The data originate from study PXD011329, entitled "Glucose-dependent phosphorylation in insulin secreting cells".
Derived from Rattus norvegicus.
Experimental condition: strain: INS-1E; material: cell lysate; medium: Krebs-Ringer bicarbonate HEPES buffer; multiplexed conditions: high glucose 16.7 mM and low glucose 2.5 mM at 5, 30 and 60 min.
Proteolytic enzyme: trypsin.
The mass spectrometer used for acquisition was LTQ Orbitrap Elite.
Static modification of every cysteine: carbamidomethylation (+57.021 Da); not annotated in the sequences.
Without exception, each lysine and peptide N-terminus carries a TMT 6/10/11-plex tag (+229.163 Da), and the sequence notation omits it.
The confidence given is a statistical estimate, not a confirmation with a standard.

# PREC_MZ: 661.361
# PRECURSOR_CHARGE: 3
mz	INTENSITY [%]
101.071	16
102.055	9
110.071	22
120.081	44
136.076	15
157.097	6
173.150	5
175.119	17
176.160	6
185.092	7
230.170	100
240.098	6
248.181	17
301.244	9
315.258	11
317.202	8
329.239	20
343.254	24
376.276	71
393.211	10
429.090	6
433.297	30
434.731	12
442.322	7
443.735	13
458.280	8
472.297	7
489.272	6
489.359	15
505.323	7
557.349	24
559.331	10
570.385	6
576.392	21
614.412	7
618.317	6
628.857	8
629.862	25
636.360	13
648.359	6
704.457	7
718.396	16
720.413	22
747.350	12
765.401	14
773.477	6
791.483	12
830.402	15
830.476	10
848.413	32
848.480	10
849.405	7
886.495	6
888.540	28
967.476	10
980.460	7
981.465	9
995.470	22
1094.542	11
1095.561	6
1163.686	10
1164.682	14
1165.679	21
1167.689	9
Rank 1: VCEETFVPSQSLK [99%]
Chemical formula: C82[13C]8H146N18[15N]2O27S
Theoretical neutral mass: 1981.0596 Da
Bonds covered: 12 of 12
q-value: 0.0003
Measured neutral mass: 1981.061 Da
Order taken from the database: none
Assignments: Imm-Q (101.071), Imm-E (102.055), Imm-F (120.081), tag ion (230.170), a1 (301.244), b1 (329.239), y1 (376.276), b2 (489.272), y2 (489.359), y8-NH3^2 (559.331), y3 (576.392), b3 (618.317), y4 (704.457), b4 (747.350), y5-H2O (773.477), y5 (791.483), b5-H2O (830.402), b5 (848.413), y6 (888.540), a6 (967.476), b6 (995.470), b7 (1094.542)